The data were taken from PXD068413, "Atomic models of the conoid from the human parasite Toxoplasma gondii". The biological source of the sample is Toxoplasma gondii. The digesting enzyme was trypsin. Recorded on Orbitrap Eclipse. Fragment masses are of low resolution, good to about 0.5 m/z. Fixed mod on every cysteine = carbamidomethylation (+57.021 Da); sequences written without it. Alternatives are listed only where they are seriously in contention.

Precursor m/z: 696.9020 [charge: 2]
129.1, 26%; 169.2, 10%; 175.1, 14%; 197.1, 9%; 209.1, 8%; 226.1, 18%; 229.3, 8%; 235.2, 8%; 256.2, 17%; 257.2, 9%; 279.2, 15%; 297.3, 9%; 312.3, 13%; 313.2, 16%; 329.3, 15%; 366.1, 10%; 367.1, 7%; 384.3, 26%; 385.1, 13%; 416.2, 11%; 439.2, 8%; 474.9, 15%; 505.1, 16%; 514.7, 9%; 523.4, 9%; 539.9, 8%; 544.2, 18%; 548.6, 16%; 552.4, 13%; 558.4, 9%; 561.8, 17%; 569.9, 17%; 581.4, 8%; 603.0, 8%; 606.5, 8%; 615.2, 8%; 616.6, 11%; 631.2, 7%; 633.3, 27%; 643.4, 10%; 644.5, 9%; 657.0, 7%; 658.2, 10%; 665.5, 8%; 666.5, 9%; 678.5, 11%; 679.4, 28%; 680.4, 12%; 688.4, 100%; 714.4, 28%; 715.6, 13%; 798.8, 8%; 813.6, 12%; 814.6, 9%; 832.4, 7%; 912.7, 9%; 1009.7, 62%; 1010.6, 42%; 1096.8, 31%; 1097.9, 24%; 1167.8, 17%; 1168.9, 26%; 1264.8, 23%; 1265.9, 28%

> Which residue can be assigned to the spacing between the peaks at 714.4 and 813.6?
The peaks are 99.2 apart, matching valine (V) with residue mass 99.1.

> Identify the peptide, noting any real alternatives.
KPASPVVAVQSPGR, probability 99%

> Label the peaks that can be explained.
175.1 y1
209.1 b2-NH3
226.1 b2
279.2 b3-H2O
297.3 b3
312.3 y3-NH3
329.3 y3
366.1 b4-H2O
384.3 b4
416.2 y4
539.9 y11-H2O(2+)
544.2 y5
552.4 a6
633.3 y13(2+)
643.4 y6
679.4 b7
680.4 b7 isotope
688.4 parent-H2O(2+)
714.4 y7
715.6 y7 isotope
813.6 y8
832.4 b9-NH3
912.7 y9
1009.7 y10
1010.6 y10 isotope
1096.8 y11
1097.9 y11 isotope
1167.8 y12
1264.8 y13

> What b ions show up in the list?
b2, b3, b4 and b7.